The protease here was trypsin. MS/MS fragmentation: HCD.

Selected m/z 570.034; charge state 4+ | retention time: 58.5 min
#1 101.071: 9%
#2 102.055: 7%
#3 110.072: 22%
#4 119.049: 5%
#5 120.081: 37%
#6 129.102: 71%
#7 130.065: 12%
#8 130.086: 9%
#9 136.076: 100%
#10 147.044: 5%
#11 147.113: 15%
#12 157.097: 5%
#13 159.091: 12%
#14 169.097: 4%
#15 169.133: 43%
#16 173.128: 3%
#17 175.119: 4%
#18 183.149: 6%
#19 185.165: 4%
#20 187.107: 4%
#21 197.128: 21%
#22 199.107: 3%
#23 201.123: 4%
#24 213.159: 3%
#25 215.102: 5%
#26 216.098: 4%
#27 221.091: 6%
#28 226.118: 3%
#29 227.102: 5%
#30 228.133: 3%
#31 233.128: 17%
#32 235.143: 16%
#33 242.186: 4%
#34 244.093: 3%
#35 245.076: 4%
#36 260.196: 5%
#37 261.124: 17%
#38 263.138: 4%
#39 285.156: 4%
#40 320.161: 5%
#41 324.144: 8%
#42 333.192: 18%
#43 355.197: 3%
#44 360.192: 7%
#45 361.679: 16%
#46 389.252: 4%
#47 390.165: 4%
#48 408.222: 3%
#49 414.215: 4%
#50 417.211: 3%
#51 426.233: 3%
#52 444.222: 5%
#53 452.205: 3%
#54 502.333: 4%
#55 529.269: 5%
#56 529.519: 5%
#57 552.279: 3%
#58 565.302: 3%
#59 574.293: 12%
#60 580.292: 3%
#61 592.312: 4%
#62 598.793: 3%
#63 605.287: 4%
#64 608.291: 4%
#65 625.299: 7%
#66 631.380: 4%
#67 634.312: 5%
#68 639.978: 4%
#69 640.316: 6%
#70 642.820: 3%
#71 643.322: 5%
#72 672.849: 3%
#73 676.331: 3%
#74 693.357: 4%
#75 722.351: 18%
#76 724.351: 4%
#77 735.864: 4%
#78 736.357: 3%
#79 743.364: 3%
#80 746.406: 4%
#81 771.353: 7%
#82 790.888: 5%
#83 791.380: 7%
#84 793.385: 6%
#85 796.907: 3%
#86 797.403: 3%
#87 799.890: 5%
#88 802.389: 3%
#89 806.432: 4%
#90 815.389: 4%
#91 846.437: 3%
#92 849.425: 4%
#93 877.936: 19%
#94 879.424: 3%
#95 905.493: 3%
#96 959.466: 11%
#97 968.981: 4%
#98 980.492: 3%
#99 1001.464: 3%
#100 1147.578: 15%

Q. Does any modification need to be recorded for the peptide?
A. Modifications to report: none.

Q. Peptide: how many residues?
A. The peptide has 18 residues.

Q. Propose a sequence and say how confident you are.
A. YPVYGVQWHPEKAPYEWK (99%)

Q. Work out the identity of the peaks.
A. 147.113 y1 +K, 333.192 y2 +W, 625.299 y4 +YE, 722.351 y5 +P, 361.679 y5++, 793.385 y6 +A, 1147.578 y9 +PEK, 574.293 y9++, 642.820 y10++ +H, 735.864 y11++ +W, 799.890 y12++ +Q, 849.425 y13++ +V, 877.936 y14++ +G, 959.466 y15++ +Y, 639.978 y15+++, 529.269 y17++++ +PV, 261.124 b2 +YP, 360.192 b3 +V, 129.102 y1-H2O, 130.086 y1-NH3, 444.222 y3-H2O, 634.312 y10-NH3++, 790.888 y12-H2O++, 791.380 y12-NH3++, 233.128 a2, 157.097 internal GV, 169.097 internal AP, 169.133 internal PV-CO, 197.128 internal PV, 199.107 internal PE-CO, 221.091 internal YG, 227.102 internal PE, 228.133 internal VQ, 235.143 internal VY-CO, 263.138 internal VY, 285.156 internal GVQ, 320.161 internal VYG, 324.144 internal WH, 355.197 internal PEK, 390.165 internal PYE, 414.215 internal VQW, 417.211 internal PVYG, 426.233 internal PEKA, 452.205 internal QWH, 101.071 Imm-Q, 102.055 Imm-E, 110.072 Imm-H, 136.076 Imm-Y, 159.091 Imm-W, 529.519 y17++++ isotope, 640.316 y15+++ isotope, 643.322 y10++ isotope